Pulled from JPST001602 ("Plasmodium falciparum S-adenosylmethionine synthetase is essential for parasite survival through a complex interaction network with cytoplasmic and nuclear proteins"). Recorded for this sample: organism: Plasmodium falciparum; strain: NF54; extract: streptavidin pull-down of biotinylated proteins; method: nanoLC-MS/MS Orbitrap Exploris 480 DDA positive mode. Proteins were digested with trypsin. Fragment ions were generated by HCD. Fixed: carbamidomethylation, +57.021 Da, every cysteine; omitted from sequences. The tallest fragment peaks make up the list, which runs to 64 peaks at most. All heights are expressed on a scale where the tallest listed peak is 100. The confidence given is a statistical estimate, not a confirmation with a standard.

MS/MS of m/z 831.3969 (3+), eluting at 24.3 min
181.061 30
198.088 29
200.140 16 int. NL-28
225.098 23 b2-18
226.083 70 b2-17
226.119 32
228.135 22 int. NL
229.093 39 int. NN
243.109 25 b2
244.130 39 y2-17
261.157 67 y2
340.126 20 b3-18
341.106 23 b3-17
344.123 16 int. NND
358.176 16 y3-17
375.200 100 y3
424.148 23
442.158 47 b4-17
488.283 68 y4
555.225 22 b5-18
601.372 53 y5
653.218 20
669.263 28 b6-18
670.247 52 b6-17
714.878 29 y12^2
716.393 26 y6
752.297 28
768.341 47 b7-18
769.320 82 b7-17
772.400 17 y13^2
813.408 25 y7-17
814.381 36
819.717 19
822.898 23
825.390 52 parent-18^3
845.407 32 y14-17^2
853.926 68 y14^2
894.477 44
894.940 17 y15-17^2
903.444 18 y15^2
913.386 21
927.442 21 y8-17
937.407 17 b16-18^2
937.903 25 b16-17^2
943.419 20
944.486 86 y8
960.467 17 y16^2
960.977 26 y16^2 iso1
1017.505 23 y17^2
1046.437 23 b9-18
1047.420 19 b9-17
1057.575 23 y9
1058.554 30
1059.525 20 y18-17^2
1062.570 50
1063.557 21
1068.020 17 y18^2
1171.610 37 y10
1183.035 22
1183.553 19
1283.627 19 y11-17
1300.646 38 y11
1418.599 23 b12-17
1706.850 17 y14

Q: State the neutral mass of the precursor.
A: 2491.169 Da, found by subtracting 1.00728 from the m/z and multiplying the difference by 3.

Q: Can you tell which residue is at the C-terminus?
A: Lysine (K).

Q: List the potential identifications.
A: QNDTNNVYDKENLNNDLLNNK
How sure: confident
Next best: none

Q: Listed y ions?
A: y2, y3, y4, y5, y6, y8, y9, y10, y11, y12, y13, y14, y15, y16, y17 and y18.

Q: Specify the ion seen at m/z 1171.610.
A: The annotation at m/z 1171.610 is y10, which stands for the last 10 residues (NLNNDLLNNK), charge 1+.

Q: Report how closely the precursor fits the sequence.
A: With a calculated m/z of 831.3931, the error comes to +4.5 ppm.

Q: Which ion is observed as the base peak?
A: m/z 375.200 is assigned as y3, that is, the last 3 residues (NNK), charge 1+.